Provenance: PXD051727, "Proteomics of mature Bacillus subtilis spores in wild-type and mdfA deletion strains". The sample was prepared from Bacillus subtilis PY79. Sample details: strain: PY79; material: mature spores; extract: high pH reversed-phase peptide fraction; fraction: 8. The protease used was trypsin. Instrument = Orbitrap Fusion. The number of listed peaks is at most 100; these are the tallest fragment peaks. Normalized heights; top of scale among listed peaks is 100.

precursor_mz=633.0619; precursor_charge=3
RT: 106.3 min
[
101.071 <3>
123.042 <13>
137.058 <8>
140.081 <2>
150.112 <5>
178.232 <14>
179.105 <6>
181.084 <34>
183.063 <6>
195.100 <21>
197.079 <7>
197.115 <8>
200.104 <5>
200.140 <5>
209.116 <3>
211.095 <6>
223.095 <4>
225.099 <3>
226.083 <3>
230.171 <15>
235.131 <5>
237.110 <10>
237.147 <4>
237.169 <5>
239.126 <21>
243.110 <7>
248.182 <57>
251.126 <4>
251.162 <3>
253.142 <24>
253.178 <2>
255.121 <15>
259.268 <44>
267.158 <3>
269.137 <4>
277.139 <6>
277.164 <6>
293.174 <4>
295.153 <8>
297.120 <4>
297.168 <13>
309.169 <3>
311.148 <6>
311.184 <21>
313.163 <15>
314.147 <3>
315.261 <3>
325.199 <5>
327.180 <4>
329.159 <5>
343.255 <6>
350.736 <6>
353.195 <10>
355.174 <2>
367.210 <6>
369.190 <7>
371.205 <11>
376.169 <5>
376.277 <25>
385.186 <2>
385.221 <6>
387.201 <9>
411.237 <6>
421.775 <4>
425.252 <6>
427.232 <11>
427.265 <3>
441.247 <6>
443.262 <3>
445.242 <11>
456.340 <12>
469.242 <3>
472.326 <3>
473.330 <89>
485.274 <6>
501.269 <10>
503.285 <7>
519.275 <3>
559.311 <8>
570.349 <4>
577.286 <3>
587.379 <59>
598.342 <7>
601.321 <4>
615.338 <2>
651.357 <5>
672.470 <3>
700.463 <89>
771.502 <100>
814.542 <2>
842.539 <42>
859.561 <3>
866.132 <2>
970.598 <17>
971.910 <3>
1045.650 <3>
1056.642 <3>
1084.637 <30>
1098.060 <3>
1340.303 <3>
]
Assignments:
ion	m/z
y1+ +K[TMT6plex]	376.277
y2+ +P	473.330
y2++	237.169
y4++ +LN	350.736
b1+ +[TMT6plex]-I	343.255
b2+ +L	456.340
b3+ +M	587.379
b4+ +L	700.463
b5+ +A	771.502
b6+ +A	842.539
b7+ +Q	970.598
b8+ +N	1084.637
y3-NH3+	570.349
a1+	315.261
a4+	672.470
a6+	814.542
a8+	1056.642
int. AQ	200.104
int. QN	243.110
int. AQN	314.147
int. AAQN	385.186
int. AQNI	427.232
immonium Q	101.071
whole tag	230.171
Candidates, best first: {"[TMT6plex]-ILMLAAQNILNPK[TMT6plex]": "almost certain, 99%"}
Calculated mass: 1896.1636 Da
Bonds covered: 11 of 12
Source protein: DNA-directed RNA polymerase subunit beta' (rpoC, P37871)
Protein positions: 471-483
Measured neutral mass: 1896.164 Da
Order not fixed by the main ion series: L10-N11